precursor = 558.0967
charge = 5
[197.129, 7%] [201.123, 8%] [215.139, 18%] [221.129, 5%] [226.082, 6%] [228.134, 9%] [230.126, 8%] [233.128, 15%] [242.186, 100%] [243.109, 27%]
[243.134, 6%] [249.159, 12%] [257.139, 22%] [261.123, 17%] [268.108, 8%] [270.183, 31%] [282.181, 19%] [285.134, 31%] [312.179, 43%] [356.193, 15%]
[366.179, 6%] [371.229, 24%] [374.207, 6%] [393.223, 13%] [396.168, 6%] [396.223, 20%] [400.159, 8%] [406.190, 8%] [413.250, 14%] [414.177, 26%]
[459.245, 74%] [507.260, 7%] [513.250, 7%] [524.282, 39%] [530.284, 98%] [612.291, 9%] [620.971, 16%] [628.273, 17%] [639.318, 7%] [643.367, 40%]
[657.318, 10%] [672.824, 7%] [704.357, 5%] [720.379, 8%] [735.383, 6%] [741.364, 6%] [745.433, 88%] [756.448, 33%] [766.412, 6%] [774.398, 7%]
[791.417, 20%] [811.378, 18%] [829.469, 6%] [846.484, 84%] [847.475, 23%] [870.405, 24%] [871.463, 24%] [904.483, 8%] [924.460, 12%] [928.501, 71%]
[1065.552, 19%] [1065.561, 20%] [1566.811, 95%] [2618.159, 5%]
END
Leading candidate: VAPALNQIEFHPYLQHGDLLAFHR [90%]
Theoretical neutral mass: 2785.4453 Da | Intensity explained: 43% | Bond coverage: 9 of 23 | Species: Verticillium dahliae | Observed mass: 2785.447 Da
Peak assignments: y3^2 230.126, internal PAL 282.181, y2 312.179, internal LNQ 356.193, internal PYL 374.207, internal EFH-H2O 396.168, internal PALN 396.223, internal EFH 414.177, y3 459.245, y4-NH3 513.250, y9-H2O^2 524.282, y4 530.284, y5 643.367, y12^2 735.383, y6 756.448, y8 928.501, y9 1065.561, y13 1566.811

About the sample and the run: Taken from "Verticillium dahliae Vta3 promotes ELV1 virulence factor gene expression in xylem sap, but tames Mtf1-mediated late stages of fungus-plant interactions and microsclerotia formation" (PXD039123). The biological source of the sample is Verticillium dahliae JR2. Sample conditions: strain: JR2; material: mycelium; medium: potato dextrose medium; time: 5 days growth; extract: GFP-Trap pull-down eluate. Proteolysis was carried out with trypsin. The experiment used Q Exactive HF as its mass spectrometer. Peaks come from MaxQuant's processed lists, in which most multiply charged fragments are given as 1+.